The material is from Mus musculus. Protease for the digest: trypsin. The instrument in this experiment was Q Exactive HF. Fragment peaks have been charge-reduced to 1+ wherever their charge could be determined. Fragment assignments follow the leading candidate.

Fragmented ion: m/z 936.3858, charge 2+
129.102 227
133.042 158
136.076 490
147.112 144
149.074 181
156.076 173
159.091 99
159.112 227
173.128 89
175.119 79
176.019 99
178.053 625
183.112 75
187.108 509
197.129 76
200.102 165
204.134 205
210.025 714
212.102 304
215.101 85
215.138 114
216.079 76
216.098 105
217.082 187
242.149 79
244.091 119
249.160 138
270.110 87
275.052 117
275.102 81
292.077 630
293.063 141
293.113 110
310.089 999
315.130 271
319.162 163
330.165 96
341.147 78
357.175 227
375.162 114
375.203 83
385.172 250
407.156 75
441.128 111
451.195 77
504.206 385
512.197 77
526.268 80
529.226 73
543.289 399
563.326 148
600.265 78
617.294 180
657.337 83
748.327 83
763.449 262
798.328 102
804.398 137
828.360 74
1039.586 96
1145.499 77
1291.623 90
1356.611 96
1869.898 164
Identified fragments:
mz,ion
310.089,y(2)
292.077,y(2)-18
136.076,immonium Y
315.130,b(3)
200.102,b(2)
133.042,immonium C(cam)
441.128,y(3)
798.328,b(8)-17
600.265,b(6)
512.197,b(5)-17
529.226,b(5)
What it could be:
1) AQDVDATNPNYEIMC(+57.02)M, 90%
Modified residues: carbamidomethylation on C15
Backbone bonds with an ion: 6 of 15
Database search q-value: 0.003
Protein: Kinesin-like protein KIF2A (Kif2a, P28740)
Residues: 184-199
Organism: Mus musculus
Termini: one end was not made by the enzyme